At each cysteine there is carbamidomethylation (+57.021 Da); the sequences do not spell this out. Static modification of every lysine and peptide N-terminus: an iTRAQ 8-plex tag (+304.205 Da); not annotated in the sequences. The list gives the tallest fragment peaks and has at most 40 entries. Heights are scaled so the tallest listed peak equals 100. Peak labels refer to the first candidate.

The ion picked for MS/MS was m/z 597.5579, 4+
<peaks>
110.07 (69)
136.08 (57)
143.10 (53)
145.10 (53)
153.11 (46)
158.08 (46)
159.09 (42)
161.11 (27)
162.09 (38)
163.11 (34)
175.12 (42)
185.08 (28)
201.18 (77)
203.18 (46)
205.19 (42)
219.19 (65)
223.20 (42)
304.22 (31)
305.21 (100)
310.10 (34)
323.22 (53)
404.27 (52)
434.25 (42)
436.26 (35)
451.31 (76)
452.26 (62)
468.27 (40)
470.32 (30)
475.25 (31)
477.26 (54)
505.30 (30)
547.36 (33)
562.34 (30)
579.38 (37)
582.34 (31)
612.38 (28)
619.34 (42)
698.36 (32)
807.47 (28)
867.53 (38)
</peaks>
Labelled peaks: 110.07 -> imm H; 305.21 -> intact tag; 451.31 -> y_1; 505.30 -> b_2; 562.34 -> y_2-NH3; 579.38 -> y_2; 619.34 -> b_3; 807.47 -> y_4
Assignment: EANFTVSSMHGDMPQK (confidence 0.90)
Mods: only the fixed ones | Calculated mass: 2386.1871 Da | Bonds covered: 5 of 15 | Order not shown by the fragments: E1-A2, F4-D12, M13-P14

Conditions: The sample is from Felis catus. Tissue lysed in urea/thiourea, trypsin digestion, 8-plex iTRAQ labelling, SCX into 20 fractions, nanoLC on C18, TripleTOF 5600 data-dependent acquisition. The sample: time: 7 days post-infection. Digestion protease: trypsin. Measured on TripleTOF 5600.